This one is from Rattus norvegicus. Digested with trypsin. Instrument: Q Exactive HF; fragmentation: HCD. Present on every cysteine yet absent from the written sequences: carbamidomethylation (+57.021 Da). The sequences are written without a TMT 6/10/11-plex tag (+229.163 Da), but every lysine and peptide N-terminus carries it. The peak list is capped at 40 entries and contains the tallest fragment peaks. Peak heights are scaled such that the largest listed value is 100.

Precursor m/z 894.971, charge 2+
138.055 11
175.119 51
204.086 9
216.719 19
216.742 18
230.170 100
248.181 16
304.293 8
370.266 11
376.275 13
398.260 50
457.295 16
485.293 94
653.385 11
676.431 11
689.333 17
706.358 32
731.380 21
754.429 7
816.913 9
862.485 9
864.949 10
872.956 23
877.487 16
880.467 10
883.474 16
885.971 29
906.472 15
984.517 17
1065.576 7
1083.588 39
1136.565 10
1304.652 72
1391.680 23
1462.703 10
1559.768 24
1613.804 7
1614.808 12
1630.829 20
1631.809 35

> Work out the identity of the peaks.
{"y1": 175.119, "y6": 706.358, "y8": 906.472, "y10": 1136.565, "y12": 1304.652, "y13": 1391.680, "y14": 1462.703, "b2": 398.260, "b3": 485.293, "b5": 653.385, "b6": 754.429, "b7": 883.474, "b8": 984.517, "b9": 1083.588, "b14": 1614.808, "y6-NH3": 689.333, "b9-H2O": 1065.576, "a2": 370.266, "a3": 457.295, "prec-H2O^2": 885.971, "tag ion": 230.170}

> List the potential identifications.
PASPATETVPAFSER (0.99)

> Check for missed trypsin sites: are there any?
It has none.